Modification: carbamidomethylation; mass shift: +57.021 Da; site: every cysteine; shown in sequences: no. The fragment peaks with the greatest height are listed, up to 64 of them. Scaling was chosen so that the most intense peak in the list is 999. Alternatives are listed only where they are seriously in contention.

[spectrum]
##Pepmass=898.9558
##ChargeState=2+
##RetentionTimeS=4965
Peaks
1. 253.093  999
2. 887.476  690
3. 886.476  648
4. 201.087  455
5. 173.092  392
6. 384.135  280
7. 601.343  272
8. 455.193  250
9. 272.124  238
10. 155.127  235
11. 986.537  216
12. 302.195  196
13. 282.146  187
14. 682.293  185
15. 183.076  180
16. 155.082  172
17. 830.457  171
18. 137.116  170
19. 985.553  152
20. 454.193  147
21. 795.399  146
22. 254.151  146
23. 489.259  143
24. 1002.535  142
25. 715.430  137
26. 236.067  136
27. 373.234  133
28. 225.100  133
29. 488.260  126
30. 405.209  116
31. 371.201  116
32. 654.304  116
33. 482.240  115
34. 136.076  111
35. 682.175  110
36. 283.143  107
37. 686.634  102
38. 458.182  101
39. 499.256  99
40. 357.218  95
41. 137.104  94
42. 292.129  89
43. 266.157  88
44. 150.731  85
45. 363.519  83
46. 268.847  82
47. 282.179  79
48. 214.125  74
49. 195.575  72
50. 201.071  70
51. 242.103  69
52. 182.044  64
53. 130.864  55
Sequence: DHMGQLLYQLVQSEK[Label:13C(6)15N(2)] [high]
Calculated monoisotopic mass: 1795.9018 Da; Precursor error: -2.7 ppm; Intensity explained: 29%; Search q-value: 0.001; Source protein: Eukaryotic translation initiation factor 4 gamma 3 (EIF4G3, O43432); Residues: 1275-1289; Organism: Homo sapiens
Identified fragments: {"immonium Y": 136.08, "y1-H2O": 137.12, "y1": 155.13, "a2": 225.10, "b2": 253.09, "y2-H2O": 266.16, "y3": 371.20, "b3": 384.14, "y4-NH3": 482.24, "y4": 499.26, "a6": 654.30, "b6": 682.29, "y8": 1002.54}

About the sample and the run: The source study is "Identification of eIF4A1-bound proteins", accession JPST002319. Species of origin: Homo sapiens. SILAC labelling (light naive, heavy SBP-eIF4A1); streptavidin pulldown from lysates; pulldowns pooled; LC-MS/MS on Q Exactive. Conditions of this sample: strain: HEK293; material: cells; extract: streptavidin pulldown; silac mix: light naive cells vs heavy SBP-tagged eIF4A1-expressing cells. Digested with trypsin. The measurements were made on Q Exactive.